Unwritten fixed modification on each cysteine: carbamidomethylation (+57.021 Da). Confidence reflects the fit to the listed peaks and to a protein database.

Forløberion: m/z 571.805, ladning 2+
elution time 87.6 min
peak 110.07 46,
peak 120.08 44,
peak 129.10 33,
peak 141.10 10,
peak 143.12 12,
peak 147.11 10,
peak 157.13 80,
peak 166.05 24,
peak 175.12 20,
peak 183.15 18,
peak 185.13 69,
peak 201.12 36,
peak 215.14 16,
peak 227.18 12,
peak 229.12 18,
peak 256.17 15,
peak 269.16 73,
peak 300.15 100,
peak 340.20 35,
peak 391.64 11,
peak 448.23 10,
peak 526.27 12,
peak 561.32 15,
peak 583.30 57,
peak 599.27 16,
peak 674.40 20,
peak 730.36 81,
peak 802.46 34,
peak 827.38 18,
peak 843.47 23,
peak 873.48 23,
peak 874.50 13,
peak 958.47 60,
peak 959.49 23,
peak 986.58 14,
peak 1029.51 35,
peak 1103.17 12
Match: LADLFGWAHL (0.99)
Bonds covered: 8 of 9
Protein: Gamma-adducin (Add3, Q9QYB5)
Protein positions: 147-156
Taxon: Mus musculus
Observed mass: 1141.595 Da
Labelled peaks:
- b(3), 300.15
- y(6), 730.36
- a(2), 157.13
- y(2), 269.16
- b(2), 185.13
- y(8), 958.47
- y(5), 583.30
- Imm-H, 110.07
- Imm-F, 120.08
- int. DL-28, 201.12
- y(9), 1029.51
- y(3), 340.20
- int. DL, 229.12
- y(4), 526.27

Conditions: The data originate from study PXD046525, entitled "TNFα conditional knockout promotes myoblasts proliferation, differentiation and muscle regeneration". Sampled organism(s): Mus musculus. Sample conditions: material: primary myoblasts; genotype: floxed control (Tnf flox); time: 2 days differentiation; extract: nuclear protein fraction. The peptides result from digestion with trypsin. The fragmentation method was HCD, and the measurements were made on Orbitrap Exploris 480.